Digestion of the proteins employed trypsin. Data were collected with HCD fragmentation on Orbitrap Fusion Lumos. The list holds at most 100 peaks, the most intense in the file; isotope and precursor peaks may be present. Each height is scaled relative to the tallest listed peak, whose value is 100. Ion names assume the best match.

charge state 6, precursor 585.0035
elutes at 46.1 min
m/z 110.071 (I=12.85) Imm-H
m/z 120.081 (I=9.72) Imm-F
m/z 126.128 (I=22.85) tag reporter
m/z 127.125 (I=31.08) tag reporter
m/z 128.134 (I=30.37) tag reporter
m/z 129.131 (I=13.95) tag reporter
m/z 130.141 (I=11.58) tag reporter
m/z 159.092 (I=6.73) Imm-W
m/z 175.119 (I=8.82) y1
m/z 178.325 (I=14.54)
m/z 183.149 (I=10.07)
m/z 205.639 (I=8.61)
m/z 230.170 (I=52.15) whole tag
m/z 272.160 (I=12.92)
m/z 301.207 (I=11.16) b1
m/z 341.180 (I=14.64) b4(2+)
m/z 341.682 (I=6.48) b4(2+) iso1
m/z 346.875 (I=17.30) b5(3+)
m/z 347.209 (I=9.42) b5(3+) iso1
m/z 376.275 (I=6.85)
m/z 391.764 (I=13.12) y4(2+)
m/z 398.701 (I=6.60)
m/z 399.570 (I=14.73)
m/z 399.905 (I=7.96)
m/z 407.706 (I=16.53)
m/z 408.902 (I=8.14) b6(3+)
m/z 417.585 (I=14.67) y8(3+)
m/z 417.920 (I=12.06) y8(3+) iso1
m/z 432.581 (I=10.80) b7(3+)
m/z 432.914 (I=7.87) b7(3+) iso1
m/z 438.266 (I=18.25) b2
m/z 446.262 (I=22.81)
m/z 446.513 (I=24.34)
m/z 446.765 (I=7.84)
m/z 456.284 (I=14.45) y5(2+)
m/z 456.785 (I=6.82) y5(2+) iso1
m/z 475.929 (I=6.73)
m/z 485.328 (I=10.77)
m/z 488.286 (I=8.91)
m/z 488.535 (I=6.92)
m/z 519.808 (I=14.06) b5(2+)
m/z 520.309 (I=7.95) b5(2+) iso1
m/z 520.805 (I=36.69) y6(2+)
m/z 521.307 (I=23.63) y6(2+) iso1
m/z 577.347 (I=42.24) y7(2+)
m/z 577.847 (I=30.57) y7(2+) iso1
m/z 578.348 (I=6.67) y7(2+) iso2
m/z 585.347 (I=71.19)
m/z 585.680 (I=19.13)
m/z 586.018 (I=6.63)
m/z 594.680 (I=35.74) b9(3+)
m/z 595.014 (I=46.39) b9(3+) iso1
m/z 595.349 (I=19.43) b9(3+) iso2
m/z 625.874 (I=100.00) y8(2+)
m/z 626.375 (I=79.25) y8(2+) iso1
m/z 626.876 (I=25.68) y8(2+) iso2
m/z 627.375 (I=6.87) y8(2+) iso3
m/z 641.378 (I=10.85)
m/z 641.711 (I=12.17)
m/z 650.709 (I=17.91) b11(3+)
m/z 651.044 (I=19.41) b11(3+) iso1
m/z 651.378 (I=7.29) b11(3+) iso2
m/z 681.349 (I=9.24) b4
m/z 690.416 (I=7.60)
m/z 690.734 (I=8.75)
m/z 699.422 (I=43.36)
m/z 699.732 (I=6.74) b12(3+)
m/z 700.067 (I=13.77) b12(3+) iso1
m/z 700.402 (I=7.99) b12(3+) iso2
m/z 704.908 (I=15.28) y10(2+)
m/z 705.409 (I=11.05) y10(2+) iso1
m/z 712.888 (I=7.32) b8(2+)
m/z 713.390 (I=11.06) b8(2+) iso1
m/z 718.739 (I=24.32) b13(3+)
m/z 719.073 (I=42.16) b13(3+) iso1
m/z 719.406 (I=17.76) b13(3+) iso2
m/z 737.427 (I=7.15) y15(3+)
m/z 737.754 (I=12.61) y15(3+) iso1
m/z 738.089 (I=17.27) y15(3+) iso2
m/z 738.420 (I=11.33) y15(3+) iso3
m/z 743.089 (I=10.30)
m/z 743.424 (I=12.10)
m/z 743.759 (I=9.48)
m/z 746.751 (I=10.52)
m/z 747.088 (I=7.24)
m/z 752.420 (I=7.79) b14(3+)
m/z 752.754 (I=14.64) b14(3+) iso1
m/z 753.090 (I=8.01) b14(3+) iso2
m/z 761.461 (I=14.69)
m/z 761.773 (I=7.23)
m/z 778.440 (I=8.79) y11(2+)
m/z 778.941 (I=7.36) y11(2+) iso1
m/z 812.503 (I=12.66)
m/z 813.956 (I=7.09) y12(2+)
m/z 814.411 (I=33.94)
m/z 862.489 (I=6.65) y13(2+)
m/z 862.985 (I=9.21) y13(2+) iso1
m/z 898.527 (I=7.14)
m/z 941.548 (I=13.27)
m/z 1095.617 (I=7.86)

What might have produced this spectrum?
{"(+229.16)-AHQDK(+229.16)WAEK(+229.16)PAFGTPLEEHLK(+229.16)R": "99%"}